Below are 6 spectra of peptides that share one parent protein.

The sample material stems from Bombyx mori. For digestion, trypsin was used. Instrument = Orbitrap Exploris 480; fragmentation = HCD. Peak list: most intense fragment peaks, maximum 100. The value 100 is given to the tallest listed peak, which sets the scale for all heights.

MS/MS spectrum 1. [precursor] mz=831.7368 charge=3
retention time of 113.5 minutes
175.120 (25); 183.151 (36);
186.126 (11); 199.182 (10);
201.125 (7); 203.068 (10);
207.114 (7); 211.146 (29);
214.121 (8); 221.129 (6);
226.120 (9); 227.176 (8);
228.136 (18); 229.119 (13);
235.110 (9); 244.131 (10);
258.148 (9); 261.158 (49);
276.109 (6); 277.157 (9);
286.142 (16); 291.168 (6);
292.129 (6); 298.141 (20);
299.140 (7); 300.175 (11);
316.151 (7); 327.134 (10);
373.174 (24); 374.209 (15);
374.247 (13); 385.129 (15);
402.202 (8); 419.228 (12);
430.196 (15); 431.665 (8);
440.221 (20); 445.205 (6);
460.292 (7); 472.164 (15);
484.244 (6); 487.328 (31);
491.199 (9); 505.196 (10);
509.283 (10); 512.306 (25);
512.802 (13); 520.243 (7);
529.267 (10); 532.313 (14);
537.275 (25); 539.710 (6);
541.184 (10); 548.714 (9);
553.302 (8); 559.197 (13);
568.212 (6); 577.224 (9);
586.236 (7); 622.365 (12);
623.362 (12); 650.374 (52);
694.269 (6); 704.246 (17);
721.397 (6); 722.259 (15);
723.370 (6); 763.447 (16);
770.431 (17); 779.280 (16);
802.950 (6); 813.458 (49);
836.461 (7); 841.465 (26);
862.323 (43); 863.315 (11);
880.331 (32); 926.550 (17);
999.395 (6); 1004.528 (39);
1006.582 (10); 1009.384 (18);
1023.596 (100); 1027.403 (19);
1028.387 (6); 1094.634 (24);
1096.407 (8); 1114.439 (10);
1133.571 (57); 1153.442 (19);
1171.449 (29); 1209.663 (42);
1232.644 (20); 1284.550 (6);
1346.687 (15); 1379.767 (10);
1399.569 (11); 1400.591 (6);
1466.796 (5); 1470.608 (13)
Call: SC(+57.02)HSSYGTFSGLDAPLYYLINK (very high)
Labelled peaks: 261.16 = y(2); 374.25 = y(3); 487.33 = y(4); 813.46 = y(6); 926.55 = y(7); 1023.60 = y(8); 512.31 = y(8)^2; 1094.63 = y(9); 1209.66 = y(10); 1379.77 = y(12); 1466.80 = y(13); 385.13 = b(3); 472.16 = b(4); 559.20 = b(5); 722.26 = b(6); 779.28 = b(7); 880.33 = b(8); 1027.40 = b(9); 1114.44 = b(10); 1171.45 = b(11); 586.24 = b(11)^2; 1284.55 = b(12); 1399.57 = b(13); 1470.61 = b(14); 244.13 = y(2)-17; 1006.58 = y(8)-17; 541.18 = b(5)-18; 704.25 = b(6)-18; 862.32 = b(8)-18; 431.67 = b(8)-18^2; 1009.38 = b(9)-18; 505.20 = b(9)-18^2; 548.71 = b(10)-18^2; 1153.44 = b(11)-18; 577.22 = b(11)-18^2; 694.27 = a(6); 183.15 = internal PL-28; 199.18 = internal LI-28; 201.13 = internal LD-28; 207.11 = internal FS-28; 211.15 = internal PL; 227.18 = internal LI; 228.14 = internal IN; 229.12 = internal LD; 235.11 = internal FS; 258.15 = internal SGL; 277.16 = internal LY; 286.14 = internal GLD; 299.14 = internal YY-28; 327.13 = internal YY; 373.17 = internal SGLD; 374.21 = internal PLY; 440.22 = internal LYY; 537.28 = internal PLYY; 763.45 = internal PLYYLI

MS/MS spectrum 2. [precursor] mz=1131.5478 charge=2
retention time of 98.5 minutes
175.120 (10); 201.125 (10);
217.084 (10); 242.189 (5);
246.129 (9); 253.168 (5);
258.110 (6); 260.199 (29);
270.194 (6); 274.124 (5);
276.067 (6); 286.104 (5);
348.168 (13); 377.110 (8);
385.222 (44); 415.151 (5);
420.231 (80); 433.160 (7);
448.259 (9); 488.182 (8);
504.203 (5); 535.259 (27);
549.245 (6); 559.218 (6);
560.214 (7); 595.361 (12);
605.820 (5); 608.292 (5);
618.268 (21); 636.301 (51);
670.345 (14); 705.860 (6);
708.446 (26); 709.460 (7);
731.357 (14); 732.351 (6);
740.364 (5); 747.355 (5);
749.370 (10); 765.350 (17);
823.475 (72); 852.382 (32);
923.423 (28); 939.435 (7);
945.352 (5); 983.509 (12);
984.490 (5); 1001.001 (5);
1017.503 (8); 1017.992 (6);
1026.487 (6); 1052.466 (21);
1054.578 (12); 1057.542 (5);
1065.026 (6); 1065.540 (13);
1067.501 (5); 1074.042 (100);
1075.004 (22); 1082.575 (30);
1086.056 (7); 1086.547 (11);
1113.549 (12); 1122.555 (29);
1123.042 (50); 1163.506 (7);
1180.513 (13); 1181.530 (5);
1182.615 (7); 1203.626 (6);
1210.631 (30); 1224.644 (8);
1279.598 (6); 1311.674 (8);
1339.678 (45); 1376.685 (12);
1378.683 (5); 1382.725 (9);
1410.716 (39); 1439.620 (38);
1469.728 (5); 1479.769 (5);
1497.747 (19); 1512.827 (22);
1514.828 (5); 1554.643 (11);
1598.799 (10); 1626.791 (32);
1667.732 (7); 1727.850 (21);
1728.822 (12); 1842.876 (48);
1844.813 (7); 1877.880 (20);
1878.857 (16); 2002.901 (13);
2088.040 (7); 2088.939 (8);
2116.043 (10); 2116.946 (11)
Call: DIRPILDC(+57.02)VQEASETDC(+57.02)LK (very high)
Labelled peaks: 260.20 = y(2); 420.23 = y(3); 535.26 = y(4); 636.30 = y(5); 765.35 = y(6); 852.38 = y(7); 923.42 = y(8); 1052.47 = y(9); 1180.51 = y(10); 1279.60 = y(11); 1439.62 = y(12); 1554.64 = y(13); 1667.73 = y(14); 1877.88 = y(16); 939.44 = y(16)^2; 1017.50 = y(17)^2; 1074.04 = y(18)^2; 385.22 = b(3); 595.36 = b(5); 708.45 = b(6); 823.48 = b(7); 983.51 = b(8); 1082.58 = b(9); 1210.63 = b(10); 605.82 = b(10)^2; 1339.68 = b(11); 670.35 = b(11)^2; 1410.72 = b(12); 705.86 = b(12)^2; 1497.75 = b(13); 749.37 = b(13)^2; 1626.79 = b(14); 1727.85 = b(15); 1842.88 = b(16); 2002.90 = b(17); 242.19 = y(2)-18; 1163.51 = y(10)-17; 1065.03 = y(18)-18^2; 1065.54 = b(9)-17; 740.36 = b(13)-18^2; 201.13 = a(2); 1054.58 = a(9); 1311.67 = a(11); 1382.73 = a(12); 1598.80 = a(14); 1122.56 = parent-18^2; 1123.04 = parent-17^2; 217.08 = internal SE; 246.13 = internal C(+57.02)L-28; 258.11 = internal QE; 270.19 = internal IR; 274.12 = internal C(+57.02)L; 276.07 = internal DC(+57.02); 433.16 = internal SETD

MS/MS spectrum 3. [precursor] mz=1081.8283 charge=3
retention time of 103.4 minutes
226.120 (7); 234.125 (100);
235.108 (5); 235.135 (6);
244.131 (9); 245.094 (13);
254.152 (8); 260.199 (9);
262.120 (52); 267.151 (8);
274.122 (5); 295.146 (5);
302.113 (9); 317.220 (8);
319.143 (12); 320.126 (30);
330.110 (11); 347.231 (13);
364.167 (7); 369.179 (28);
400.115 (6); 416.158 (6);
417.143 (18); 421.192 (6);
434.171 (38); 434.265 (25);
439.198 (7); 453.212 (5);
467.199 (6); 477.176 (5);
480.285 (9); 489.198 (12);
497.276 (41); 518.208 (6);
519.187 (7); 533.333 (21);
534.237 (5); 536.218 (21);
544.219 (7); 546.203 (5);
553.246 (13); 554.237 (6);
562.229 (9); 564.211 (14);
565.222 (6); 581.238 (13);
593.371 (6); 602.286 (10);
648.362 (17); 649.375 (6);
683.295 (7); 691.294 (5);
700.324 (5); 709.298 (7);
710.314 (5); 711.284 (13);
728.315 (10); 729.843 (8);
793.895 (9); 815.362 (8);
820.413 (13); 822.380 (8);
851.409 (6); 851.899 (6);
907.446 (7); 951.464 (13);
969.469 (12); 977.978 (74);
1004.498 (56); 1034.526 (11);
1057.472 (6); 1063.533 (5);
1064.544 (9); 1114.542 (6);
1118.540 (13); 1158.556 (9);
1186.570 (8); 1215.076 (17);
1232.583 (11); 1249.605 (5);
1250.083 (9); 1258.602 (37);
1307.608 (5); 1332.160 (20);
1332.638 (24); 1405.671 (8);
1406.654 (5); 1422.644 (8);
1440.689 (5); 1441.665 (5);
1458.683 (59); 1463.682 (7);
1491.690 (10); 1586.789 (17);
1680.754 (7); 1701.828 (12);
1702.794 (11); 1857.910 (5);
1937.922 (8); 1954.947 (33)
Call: NFGDFFSGGSC(+57.02)LPGVDKPENNPSGDDVSSLK (very high)
Labelled peaks: 260.20 = y(2); 347.23 = y(3); 434.27 = y(4); 533.33 = y(5); 648.36 = y(6); 820.41 = y(8); 907.45 = y(9); 1004.50 = y(10); 1118.54 = y(11); 1232.58 = y(12); 1458.68 = y(14); 729.84 = y(14)^2; 1586.79 = y(15); 793.90 = y(15)^2; 1701.83 = y(16); 851.41 = y(16)^2; 1857.91 = y(18); 1954.95 = y(19); 977.98 = y(19)^2; 1034.53 = y(20)^2; 1114.54 = y(21)^2; 1186.57 = y(23)^2; 1215.08 = y(24)^2; 1258.60 = y(25)^2; 1405.67 = y(27)^2; 1491.69 = y(29)^2; 262.12 = b(2); 319.14 = b(3); 434.17 = b(4); 581.24 = b(5); 728.32 = b(6); 1440.69 = y(14)-18; 1441.67 = y(14)-17; 1937.92 = y(19)-17; 969.47 = y(19)-17^2; 1249.61 = y(25)-18^2; 1250.08 = y(25)-17^2; 245.09 = b(2)-17; 302.11 = b(3)-17; 416.16 = b(4)-18; 417.14 = b(4)-17; 564.21 = b(5)-17; 711.28 = b(6)-17; 234.13 = a(2); 553.25 = a(5); 235.11 = internal FS; 244.13 = internal DK; 254.15 = internal PGV; 267.15 = internal FF-28; 274.12 = internal C(+57.02)L; 295.15 = internal FF; 320.13 = internal FGD; 369.18 = internal PGVD; 439.20 = internal FFSG; 467.20 = internal FGDF; 497.28 = internal PGVDK

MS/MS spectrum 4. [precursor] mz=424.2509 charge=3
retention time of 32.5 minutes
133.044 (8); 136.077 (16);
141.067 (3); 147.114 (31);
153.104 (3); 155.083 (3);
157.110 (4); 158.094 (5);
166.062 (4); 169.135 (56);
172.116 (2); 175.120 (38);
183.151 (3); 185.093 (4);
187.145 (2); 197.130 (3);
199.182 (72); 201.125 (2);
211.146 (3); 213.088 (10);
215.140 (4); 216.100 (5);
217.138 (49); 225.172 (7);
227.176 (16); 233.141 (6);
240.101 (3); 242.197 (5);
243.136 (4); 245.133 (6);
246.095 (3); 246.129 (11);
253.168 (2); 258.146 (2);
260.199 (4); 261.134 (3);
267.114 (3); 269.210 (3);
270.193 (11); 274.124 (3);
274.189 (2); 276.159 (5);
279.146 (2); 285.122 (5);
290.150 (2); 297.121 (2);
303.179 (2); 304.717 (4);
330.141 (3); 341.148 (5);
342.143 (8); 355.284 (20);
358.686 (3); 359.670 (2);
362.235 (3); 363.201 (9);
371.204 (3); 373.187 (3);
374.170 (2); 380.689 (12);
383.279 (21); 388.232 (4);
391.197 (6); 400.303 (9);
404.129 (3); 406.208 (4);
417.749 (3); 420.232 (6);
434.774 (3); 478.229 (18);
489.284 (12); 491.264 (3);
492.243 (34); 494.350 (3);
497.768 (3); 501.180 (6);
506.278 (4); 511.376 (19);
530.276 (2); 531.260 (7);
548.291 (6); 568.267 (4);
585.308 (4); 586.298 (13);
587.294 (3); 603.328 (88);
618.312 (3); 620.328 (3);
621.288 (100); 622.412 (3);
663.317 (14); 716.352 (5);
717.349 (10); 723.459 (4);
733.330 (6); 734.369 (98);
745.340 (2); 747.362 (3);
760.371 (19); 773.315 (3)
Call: RIIKPDQC(+57.02)IK (very high)
Labelled peaks: 147.11 = y(1); 260.20 = y(2); 420.23 = y(3); 548.29 = y(4); 663.32 = y(5); 760.37 = y(6); 380.69 = y(6)^2; 270.19 = b(2); 383.28 = b(3); 511.38 = b(4); 304.72 = b(5)^2; 723.46 = b(6); 362.24 = b(6)^2; 506.28 = b(8)^2; 530.28 = y(4)-18; 531.26 = y(4)-17; 253.17 = b(2)-17; 494.35 = b(4)-17; 417.75 = b(7)-17^2; 497.77 = b(8)-17^2; 242.20 = a(2); 355.28 = a(3); 133.04 = Imm-C(cam)
Probably co-isolated: IMNTNVR/2 at m/z 424.23, with 175.12 = y(1); 245.13 = b(2); 274.19 = y(2); 388.23 = y(3); 489.28 = y(4); 603.33 = y(5); 734.37 = y(6)

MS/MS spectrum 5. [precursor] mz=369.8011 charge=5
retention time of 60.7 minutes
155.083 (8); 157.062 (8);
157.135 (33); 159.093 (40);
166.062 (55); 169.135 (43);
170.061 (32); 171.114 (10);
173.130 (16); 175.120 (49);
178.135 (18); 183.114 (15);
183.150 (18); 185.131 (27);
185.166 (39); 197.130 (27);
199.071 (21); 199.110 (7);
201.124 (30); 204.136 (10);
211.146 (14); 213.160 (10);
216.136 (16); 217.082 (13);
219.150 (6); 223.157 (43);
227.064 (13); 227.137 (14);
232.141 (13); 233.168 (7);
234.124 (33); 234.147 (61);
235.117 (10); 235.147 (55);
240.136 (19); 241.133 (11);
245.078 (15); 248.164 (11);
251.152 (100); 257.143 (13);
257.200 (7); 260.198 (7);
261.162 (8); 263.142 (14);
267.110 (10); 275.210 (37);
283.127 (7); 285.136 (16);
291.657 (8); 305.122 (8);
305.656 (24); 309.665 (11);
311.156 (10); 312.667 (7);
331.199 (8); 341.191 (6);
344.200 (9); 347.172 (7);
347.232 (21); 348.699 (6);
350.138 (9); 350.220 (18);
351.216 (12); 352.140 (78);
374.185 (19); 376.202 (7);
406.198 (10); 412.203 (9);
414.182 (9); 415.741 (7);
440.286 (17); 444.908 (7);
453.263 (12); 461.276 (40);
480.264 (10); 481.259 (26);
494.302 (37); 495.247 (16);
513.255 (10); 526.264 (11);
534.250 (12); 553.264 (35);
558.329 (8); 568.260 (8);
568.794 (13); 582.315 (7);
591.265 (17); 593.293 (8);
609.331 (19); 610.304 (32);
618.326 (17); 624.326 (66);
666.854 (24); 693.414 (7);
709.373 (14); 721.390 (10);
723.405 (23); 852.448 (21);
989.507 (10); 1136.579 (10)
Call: YVLHPVFHEVYGEKK (very high)
Labelled peaks: 275.21 = y(2); 461.28 = y(4); 624.33 = y(5); 312.67 = y(5)^2; 723.41 = y(6); 852.45 = y(7); 989.51 = y(8); 495.25 = y(8)^2; 1136.58 = y(9); 568.79 = y(9)^2; 618.33 = y(10)^2; 666.85 = y(11)^2; 444.91 = y(11)^3; 263.14 = b(2); 257.14 = b(4)^2; 257.20 = y(2)-18; 609.33 = y(10)-18^2; 235.15 = a(2); 344.20 = internal PVF; 350.14 = internal YGE; 350.22 = internal VLH; 414.18 = internal FHE; 481.26 = internal HPVF; 610.30 = internal PVFHE; 709.37 = internal PVFHEV

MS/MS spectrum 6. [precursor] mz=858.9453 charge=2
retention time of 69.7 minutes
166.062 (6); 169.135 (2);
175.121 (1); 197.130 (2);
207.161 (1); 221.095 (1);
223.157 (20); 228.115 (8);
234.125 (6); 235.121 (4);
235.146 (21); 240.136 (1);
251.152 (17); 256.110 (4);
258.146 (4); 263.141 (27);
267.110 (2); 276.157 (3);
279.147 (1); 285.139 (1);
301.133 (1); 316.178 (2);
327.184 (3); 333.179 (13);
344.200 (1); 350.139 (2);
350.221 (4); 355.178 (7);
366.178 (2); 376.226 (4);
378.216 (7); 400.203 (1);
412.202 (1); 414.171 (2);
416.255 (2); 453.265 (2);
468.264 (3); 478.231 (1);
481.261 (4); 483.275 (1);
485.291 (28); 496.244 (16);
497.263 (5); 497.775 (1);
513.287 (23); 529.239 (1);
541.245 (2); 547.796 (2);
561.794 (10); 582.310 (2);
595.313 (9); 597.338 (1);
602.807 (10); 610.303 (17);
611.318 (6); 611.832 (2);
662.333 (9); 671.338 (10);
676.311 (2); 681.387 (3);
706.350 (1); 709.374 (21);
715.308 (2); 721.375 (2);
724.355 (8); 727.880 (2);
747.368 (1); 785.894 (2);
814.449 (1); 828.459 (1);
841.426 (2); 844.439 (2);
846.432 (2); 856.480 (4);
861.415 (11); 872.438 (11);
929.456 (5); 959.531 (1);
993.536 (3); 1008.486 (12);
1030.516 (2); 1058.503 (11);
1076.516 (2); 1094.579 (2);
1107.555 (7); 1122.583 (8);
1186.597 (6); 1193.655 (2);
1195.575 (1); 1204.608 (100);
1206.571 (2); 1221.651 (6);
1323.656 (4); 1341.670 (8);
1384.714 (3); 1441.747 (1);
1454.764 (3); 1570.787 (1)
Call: YVLHPVFHEVYGEK (very high)
Labelled peaks: 276.16 = y(2); 333.18 = y(3); 496.24 = y(4); 595.31 = y(5); 724.36 = y(6); 861.42 = y(7); 1008.49 = y(8); 1107.56 = y(9); 1204.61 = y(10); 602.81 = y(10)^2; 1341.67 = y(11); 671.34 = y(11)^2; 1454.76 = y(12); 727.88 = y(12)^2; 263.14 = b(2); 376.23 = b(3); 513.29 = b(4); 856.48 = b(7); 993.54 = b(8); 1122.58 = b(9); 561.79 = b(9)^2; 1221.65 = b(10); 1384.71 = b(11); 1441.75 = b(12); 721.38 = b(12)^2; 1570.79 = b(13); 785.89 = b(13)^2; 258.15 = y(2)-18; 478.23 = y(4)-18; 706.35 = y(6)-18; 1186.60 = y(10)-18; 1323.66 = y(11)-18; 662.33 = y(11)-18^2; 235.15 = a(2); 485.29 = a(4); 1094.58 = a(9); 1193.66 = a(10); 169.14 = internal PV-28; 197.13 = internal PV; 221.10 = internal YG; 223.16 = internal LH-28; 235.12 = internal HP; 251.15 = internal LH; 267.11 = internal HE; 285.14 = internal FH; 344.20 = internal PVF; 350.14 = internal YGE; 350.22 = internal VLH; 366.18 = internal HEV; 481.26 = internal HPVF; 610.30 = internal PVFHE; 709.37 = internal PVFHEV

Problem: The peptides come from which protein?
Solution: Transferrin (692564, O97158).

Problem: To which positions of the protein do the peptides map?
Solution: DIRPILDCVQEASETDCLK (395-413), YVLHPVFHEVYGEK (437-450), YVLHPVFHEVYGEKK (437-451), SCHSSYGTFSGLDAPLYYLINK (477-498), RIIKPDQCIK (499-508), NFGDFFSGGSCLPGVDKPENNPSGDDVSSLK (509-539).

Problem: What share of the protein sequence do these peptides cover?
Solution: 14% of the protein: 97 of 681 residues.